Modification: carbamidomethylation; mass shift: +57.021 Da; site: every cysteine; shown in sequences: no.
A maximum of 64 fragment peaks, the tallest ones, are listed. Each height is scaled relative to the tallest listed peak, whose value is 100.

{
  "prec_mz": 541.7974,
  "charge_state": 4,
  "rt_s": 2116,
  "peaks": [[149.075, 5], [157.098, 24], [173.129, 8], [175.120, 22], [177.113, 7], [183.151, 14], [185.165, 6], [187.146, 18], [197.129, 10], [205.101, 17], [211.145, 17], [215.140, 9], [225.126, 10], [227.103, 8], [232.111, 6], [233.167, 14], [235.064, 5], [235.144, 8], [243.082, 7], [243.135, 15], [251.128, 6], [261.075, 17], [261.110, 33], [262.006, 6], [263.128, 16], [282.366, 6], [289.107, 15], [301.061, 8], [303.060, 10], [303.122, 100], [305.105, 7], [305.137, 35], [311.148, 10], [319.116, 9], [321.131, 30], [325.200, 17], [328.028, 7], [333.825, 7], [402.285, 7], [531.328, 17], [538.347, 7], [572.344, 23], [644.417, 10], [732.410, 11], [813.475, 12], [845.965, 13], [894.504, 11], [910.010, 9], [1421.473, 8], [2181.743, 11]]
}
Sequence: ITMQNLNDRLASYLEKVR (confidence 99%)
Mods: none; Elemental formula: C93H158N28O29S; Calculated monoisotopic mass: 2163.1470 Da; Precursor error: +6.2 ppm; Intensity explained: 19%
Fragment annotation: y1 175.12; y3 402.29; y4 531.33; y5 644.42; y7 894.50; y12(2+) 732.41; y14(2+) 845.97; y15(2+) 910.01; b2 215.14; b2-H2O 197.13; a2 187.15

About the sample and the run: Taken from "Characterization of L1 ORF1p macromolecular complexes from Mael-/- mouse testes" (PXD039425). The sample material stems from Mus musculus. Proteolytic enzyme: trypsin. Instrument used: Q Exactive. Fragmentation used: HCD.